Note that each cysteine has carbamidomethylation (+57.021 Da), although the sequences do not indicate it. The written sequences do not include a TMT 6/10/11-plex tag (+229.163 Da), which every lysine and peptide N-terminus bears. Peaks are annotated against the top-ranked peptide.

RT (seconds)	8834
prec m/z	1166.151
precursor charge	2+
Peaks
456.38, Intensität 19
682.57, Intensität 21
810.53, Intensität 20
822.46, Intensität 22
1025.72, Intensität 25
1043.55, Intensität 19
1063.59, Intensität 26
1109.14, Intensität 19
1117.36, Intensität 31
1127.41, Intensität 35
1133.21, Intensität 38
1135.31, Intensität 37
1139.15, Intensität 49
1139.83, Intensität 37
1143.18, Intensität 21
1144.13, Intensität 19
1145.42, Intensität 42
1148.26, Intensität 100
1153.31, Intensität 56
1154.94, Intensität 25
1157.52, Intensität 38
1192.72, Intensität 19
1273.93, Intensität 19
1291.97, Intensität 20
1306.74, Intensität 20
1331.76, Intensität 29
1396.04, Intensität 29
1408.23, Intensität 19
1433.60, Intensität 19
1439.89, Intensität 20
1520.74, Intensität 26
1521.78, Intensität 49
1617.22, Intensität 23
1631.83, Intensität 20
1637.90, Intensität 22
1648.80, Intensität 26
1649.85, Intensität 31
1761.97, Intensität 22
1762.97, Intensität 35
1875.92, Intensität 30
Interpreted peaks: 456.38: b2; 682.57: b4; 810.53: b5; 822.46: y6; 1025.72: b7; 1063.59: y8; 1157.52: precursor-NH3(2+); 1192.72: y9; 1396.04: b10; 1433.60: y11; 1520.74: y12; 1631.83: y13-NH3; 1648.80: y13; 1649.85: y13+i; 1761.97: y14
Suggested sequence: LLLLQSQLEQLQEENFR with an M+1 precursor
Reliability: 90%
Next best: none in contention
Modified residues: only the fixed ones | Calculated monoisotopic mass: 2329.2845 Da | Observed mass: 2330.287 Da (M+1 peak)

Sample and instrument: The sample was prepared from Homo sapiens. Protease: trypsin. For these measurements the instrument was Orbitrap Fusion Lumos and fragmentation was done by CID. The fragment scans are low resolution (about ±0.5 m/z).